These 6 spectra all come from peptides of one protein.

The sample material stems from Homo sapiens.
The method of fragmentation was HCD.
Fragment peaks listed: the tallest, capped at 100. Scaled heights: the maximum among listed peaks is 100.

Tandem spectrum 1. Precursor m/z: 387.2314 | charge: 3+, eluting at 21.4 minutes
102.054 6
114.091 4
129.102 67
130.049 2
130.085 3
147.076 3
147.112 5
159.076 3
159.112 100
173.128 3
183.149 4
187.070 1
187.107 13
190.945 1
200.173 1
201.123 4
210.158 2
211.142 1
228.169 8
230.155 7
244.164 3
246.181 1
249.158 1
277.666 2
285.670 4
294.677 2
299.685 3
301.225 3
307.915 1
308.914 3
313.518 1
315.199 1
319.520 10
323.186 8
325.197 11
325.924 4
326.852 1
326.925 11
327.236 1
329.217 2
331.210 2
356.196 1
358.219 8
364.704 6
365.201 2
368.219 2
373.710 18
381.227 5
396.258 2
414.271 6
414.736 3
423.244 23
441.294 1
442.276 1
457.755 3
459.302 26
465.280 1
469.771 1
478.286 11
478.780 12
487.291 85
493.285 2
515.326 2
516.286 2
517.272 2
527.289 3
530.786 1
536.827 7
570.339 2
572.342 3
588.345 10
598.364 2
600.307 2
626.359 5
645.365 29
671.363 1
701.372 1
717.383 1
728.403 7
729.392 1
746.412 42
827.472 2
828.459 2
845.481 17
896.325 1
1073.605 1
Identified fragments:
102.054  immonium E
129.102  y1-H2O
130.085  y1-NH3
147.112  y1
159.076  int TG
159.112  a2
173.128  int VT-CO
187.070  int GE
187.107  b2
201.123  int VT
228.169  y2-H2O
230.155  y4^2
246.181  y2
249.158  b5-H2O^2
277.666  b6-H2O^2
285.670  y5-H2O^2
294.677  y5^2
315.199  b3
323.186  y6^2
325.197  y9^3
327.236  int VKV
329.217  int KVT
358.219  y10^3
364.704  y7-H2O^2
373.710  y7^2
381.227  prec-H2O^3
396.258  b4-H2O
414.271  b4
423.244  y8^2
441.294  y4-H2O
442.276  y4-NH3
457.755  b9^2
459.302  y4
478.286  y9-H2O^2
478.780  y9-NH3^2
487.291  y9^2
536.827  y10^2
570.339  y5-H2O
572.342  b6
588.345  y5
645.365  y6
728.403  y7-H2O
729.392  y7-NH3
746.412  y7
827.472  y8-H2O
828.459  y8-NH3
845.481  y8
Matches: {"SVKVTGEGRVK": 0.99}

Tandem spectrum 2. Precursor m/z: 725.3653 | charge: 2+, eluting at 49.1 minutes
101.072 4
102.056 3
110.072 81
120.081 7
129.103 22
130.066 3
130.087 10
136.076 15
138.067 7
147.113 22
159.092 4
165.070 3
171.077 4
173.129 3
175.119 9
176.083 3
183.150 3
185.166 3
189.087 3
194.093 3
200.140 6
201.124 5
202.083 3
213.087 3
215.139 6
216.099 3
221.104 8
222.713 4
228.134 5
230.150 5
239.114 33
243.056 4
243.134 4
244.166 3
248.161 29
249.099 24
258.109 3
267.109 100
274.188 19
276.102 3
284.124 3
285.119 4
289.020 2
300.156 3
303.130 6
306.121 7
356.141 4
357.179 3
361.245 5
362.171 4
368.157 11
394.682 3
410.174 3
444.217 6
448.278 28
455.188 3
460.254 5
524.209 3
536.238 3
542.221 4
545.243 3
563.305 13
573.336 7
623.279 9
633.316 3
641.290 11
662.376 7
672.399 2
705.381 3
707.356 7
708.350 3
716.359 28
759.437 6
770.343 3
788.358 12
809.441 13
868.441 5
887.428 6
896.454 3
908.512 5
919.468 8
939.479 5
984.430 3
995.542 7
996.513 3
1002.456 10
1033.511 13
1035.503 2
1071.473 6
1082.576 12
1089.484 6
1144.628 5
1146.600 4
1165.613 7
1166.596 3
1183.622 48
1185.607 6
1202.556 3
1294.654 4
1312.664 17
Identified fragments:
102.056  immonium E
110.072  immonium H
120.081  immonium F
129.103  y1-H2O
130.087  y1-NH3
147.113  y1
171.077  int TS-H2O
173.129  int SL-CO
189.087  int TS
201.124  int SL
215.139  int LT
230.150  y2-H2O
239.114  a2
248.161  y2
249.099  b2-H2O
267.109  b2
361.245  y3
362.171  int FVD
368.157  b3
394.682  b7^2
444.217  b8^2
448.278  y4
455.188  b4
524.209  b5-H2O
536.238  b10-H2O^2
542.221  b5
545.243  b10^2
563.305  y5
623.279  b6-H2O
641.290  b6
662.376  y6
716.359  prec-H2O^2
770.343  b7-H2O
788.358  b7
809.441  y7
887.428  b8
908.512  y8
995.542  y9
1002.456  b9
1071.473  b10-H2O
1082.576  y10
1089.484  b10
1165.613  y11-H2O
1166.596  y11-NH3
1183.622  y11
1294.654  y12-H2O
1312.664  y12
Matches: {"HETSSVFVDSLTK": 0.99}

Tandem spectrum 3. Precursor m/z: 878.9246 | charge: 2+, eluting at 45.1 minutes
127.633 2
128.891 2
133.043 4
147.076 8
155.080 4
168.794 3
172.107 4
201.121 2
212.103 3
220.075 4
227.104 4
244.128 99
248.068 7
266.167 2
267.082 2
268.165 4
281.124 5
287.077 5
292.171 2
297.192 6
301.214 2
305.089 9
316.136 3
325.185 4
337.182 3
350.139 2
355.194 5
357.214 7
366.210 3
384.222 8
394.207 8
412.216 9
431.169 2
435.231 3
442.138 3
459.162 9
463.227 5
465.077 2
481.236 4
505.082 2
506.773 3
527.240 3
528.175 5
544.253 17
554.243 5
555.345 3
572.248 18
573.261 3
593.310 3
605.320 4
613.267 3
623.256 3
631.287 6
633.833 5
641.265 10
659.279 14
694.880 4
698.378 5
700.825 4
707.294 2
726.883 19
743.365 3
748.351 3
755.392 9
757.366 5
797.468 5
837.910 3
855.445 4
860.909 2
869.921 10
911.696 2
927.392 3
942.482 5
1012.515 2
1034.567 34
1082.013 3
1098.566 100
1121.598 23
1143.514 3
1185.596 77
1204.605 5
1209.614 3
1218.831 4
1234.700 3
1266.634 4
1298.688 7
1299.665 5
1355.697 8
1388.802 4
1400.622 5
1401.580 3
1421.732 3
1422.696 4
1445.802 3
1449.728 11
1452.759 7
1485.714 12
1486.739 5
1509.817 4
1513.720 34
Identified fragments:
133.043  a1
147.076  y1
155.080  int GP
201.121  int LS
212.103  int GPG
220.075  a2
227.104  y2-NH3
244.128  y2
248.068  b2
268.165  int PGL
287.077  b3-H2O
305.089  b3
325.185  int NLP
355.194  int PGLS
357.214  y3
431.169  a5
459.162  b5
544.253  a6
554.243  b6-H2O
572.248  b6
593.310  y11^2
631.287  a7
641.265  b7-H2O
659.279  b7
694.880  y14-CH4SO^2
700.825  b14^2
726.883  y14^2
748.351  b15-H2O^2
755.392  y15^2
757.366  b15^2
797.468  y7
869.921  prec-H2O^2
1034.567  y10-CH4SO
1098.566  y10
1121.598  y11-CH4SO
1185.596  y11
1298.688  y12
1355.697  y13
1400.622  b14
1449.728  b15-CH4SO
1452.759  y14
1485.714  a15
1513.720  b15
Matches: {"C[Carbamidomethyl]SGPGLSPGM[Oxidation]VRANLPQ": 0.99}

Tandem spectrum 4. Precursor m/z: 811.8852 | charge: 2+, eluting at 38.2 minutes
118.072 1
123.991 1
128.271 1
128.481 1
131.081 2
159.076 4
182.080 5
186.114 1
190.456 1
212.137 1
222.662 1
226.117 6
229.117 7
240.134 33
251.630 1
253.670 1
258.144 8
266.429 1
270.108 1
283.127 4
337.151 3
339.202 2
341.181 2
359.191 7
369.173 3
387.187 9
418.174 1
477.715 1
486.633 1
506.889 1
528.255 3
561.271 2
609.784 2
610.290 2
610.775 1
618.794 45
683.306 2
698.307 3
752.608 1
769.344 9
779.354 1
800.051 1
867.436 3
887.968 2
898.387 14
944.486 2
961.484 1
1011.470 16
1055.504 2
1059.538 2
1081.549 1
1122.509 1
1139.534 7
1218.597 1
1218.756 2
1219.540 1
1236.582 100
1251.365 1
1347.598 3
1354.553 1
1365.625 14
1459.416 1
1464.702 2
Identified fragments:
131.081  a2
159.076  b2
182.080  y1
226.117  int PQ
229.117  int VE
240.134  b3-H2O
258.144  b3
283.127  y2
339.202  int PQL
359.191  a4
369.173  b4-H2O
387.187  b4
609.784  y11-H2O^2
610.290  y11-H2O^2 M+1
618.794  y11^2
698.307  y6
769.344  y7
898.387  y8
1011.470  y9
1081.549  b10
1122.509  y10-NH3
1139.534  y10
1236.582  y11
1365.625  y12
1464.702  y13
Matches: {"GTVEPQLEARGDSTY": 0.99}

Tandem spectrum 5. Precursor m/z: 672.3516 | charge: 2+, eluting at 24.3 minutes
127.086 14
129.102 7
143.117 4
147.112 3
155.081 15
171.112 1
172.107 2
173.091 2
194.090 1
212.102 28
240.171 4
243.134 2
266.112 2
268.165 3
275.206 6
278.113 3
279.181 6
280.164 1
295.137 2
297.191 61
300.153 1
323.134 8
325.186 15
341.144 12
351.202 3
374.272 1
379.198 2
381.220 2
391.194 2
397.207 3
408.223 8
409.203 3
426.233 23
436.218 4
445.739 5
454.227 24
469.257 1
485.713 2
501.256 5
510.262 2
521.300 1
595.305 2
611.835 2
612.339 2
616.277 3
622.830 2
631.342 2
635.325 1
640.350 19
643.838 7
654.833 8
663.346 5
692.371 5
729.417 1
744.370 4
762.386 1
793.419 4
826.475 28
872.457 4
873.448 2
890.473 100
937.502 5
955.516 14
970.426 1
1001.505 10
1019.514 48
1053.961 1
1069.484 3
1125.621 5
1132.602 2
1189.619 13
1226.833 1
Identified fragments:
127.086  a2
129.102  y1-H2O
143.117  int GI-CO
147.112  y1
155.081  b2
171.112  int GI
194.090  b3-H2O
212.102  b3
243.134  int IE
268.165  int PGI
275.206  y2
297.191  a4
300.153  int GIE
325.186  b4
374.272  y3
397.207  int PGIE
426.233  a5
436.218  b5-H2O
445.739  y8^2
454.227  b5
501.256  y9-H2O^2
510.262  y9^2
595.305  int PGIEPT
616.277  int PTGNM[Oxidation]V
635.325  y12-NH3^2
640.350  prec-CH4SO^2
643.838  y12^2
663.346  prec-H2O^2
692.371  y6
729.417  y7-CH4SO
793.419  y7
826.475  y8-CH4SO
872.457  y8-H2O
873.448  y8-NH3
890.473  y8
955.516  y9-CH4SO
970.426  b10
1001.505  y9-H2O
1019.514  y9
1069.484  b11
1125.621  y11-CH4SO
1132.602  y10
1189.619  y11
Matches: {"GPGIEPTGNM[Oxidation]VKK": 0.99}

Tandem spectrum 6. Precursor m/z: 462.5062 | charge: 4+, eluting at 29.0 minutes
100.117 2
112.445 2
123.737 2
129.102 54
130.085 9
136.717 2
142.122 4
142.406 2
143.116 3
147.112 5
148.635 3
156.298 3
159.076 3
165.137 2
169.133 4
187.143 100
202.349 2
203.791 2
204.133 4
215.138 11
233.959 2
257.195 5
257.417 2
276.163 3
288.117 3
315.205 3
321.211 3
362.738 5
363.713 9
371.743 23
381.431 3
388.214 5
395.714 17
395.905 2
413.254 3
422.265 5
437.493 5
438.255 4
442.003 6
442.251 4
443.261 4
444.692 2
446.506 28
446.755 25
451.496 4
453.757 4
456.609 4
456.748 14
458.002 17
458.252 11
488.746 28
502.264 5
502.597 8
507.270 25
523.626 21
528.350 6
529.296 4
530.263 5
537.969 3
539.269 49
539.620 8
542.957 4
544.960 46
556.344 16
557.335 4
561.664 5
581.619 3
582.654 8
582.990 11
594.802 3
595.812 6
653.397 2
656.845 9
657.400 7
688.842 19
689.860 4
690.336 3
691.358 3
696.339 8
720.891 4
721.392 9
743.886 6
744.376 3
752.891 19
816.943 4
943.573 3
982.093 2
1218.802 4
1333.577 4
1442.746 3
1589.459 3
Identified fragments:
129.102  y1-H2O
130.085  y1-NH3
147.112  y1
159.076  int TG
187.143  a2
204.133  y2
215.138  b2
257.195  int KK
288.117  int TGE
363.713  y7-CH4SO^2
388.214  y4
395.714  y7^2
438.255  b12^3
443.261  int KKGE
446.506  prec-CH4SO^4
446.755  prec-CH4SO^4 M+1
456.748  y9-CH4SO^2
458.002  prec-H2O^4
458.252  prec-NH3^4
488.746  y9^2
502.264  y14^3
502.597  y14^3 M+1
507.270  y10-CH4SO^2
528.350  b5
529.296  b10^2
530.263  y10-H2O^2
539.269  y10^2
544.960  y15^3
582.654  y16^3
582.990  y16^3 M+1
595.812  y11^2
656.845  y13-CH4SO^2
688.842  y13^2
691.358  y6
720.891  y14-CH4SO^2
721.392  b13-H2O^2
743.886  y14-H2O^2
744.376  y14-NH3^2
752.891  y14^2
816.943  y15^2
Matches: {"TIKKGEITGEVRM[Oxidation]PSGK": 0.99}

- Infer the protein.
  Filamin-A (FLNA, P21333).